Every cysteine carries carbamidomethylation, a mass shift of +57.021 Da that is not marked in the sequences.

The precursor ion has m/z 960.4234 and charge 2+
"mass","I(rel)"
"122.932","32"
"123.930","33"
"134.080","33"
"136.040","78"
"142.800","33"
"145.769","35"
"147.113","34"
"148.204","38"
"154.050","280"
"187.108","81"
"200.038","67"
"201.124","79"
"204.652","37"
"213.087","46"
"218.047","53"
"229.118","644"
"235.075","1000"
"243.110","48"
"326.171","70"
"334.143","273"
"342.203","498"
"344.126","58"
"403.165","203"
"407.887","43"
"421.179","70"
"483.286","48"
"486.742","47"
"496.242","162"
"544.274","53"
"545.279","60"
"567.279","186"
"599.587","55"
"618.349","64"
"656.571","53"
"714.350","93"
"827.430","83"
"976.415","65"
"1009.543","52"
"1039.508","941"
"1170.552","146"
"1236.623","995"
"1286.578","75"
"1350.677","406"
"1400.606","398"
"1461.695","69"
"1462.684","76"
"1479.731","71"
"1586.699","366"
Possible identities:
- SM[Oxidation]VSVDDMPDLFASFDK - 99%
Modifications: oxidation on M2; Elemental formula: C83H126N18O30S2; Matched intensity: 59%; Observed mass: 1918.832 Da; Stretches of unproven order: S1-M2, P9-D10, S14-D16
Explained peaks: 147.113: y1; 187.108: internal VS; 201.124: internal DL-CO; 213.087: internal PD; 229.118: internal DL; 235.075: b2; 326.171: internal PDL; 334.143: b3; 344.126: internal DMP; 403.165: b4-H2O; 421.179: b4; 496.242: y4; 544.274: internal PDLFA; 567.279: y5; 714.350: y6; 827.430: y7; 1039.508: y9; 1170.552: y10; 1400.606: y12; 1586.699: y14

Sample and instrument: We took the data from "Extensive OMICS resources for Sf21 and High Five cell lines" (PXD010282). Organisms in this study: Spodoptera frugiperda and Trichoplusia ni. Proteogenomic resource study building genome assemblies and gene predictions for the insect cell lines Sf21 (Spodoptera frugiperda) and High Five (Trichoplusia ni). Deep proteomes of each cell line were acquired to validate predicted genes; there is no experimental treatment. Enzyme used for proteolysis: trypsin. Charge deconvolution was applied to those fragments whose charge was readable.